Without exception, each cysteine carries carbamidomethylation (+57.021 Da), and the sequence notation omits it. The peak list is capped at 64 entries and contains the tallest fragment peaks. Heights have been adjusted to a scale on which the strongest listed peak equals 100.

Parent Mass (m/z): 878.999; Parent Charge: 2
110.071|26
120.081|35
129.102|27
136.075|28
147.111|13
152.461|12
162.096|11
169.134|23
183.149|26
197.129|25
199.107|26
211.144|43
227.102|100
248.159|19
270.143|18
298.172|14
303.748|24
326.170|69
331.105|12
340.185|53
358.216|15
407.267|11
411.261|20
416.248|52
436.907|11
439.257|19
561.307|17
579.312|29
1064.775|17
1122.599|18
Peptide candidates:
1. IPEVPVPLFSVYPATK: very strong, 99%
Chemical formula: C86H133N17O22
Calculated monoisotopic mass: 1755.9811 Da
Explained intensity: 81%
Protein's organism: Drosophila melanogaster
Precursor neutral mass: 1755.983 Da
Peak labels: 227.102 -> internal PE | 326.170 -> internal PEV | 340.185 -> b3+ | 416.248 -> y4+ | 211.144 -> b2+ | 120.081 -> immonium F | 579.312 -> y5+ | 136.075 -> immonium Y | 129.102 -> y1-H2O+ | 183.149 -> a2+ | 199.107 -> internal PE-CO | 197.129 -> internal VP | 169.134 -> internal VP-CO | 411.261 -> a4+ | 248.159 -> y2+ | 439.257 -> b4+ | 1122.599 -> y10+ | 270.143 -> internal PAT | 561.307 -> y5-H2O+ | 147.111 -> y1+

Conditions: Material from Drosophila melanogaster was analysed. Recorded for this sample: extract: affinity pull-down. Peptides were generated by digestion with trypsin. For these measurements the instrument was Q Exactive and fragmentation was done by HCD.